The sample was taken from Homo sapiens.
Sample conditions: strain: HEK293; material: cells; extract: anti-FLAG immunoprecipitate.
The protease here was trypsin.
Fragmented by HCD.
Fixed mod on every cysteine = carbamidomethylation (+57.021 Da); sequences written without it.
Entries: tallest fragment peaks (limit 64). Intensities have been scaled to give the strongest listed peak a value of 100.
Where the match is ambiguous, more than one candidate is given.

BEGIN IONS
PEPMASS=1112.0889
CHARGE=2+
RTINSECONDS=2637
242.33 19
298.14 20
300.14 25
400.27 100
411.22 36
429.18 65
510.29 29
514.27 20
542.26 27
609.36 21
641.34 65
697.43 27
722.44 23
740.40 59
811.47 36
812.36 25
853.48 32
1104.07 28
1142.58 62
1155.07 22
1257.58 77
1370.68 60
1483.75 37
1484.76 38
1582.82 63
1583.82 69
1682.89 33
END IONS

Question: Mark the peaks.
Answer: {"y3": 400.27, "y6": 697.43, "y7": 811.47, "y10": 1142.58, "y12": 1370.68, "y13": 1483.75, "y14": 1582.82, "b3": 300.14, "b4": 429.18, "b5": 542.26, "b6": 641.34, "b7": 740.40, "b8": 853.48, "a5": 514.27, "int(PAE)": 298.14, "int(PAEI)": 411.22, "int(PAEIV)": 510.29, "int(PAEIVV)": 609.36, "y13 isotope": 1484.76, "y14 isotope": 1583.82}

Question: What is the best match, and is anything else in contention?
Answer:
1) MPAEIVVLLDSEDNPSLPKR, probability 99%

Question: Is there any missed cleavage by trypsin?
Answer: 1, C-terminal to K19.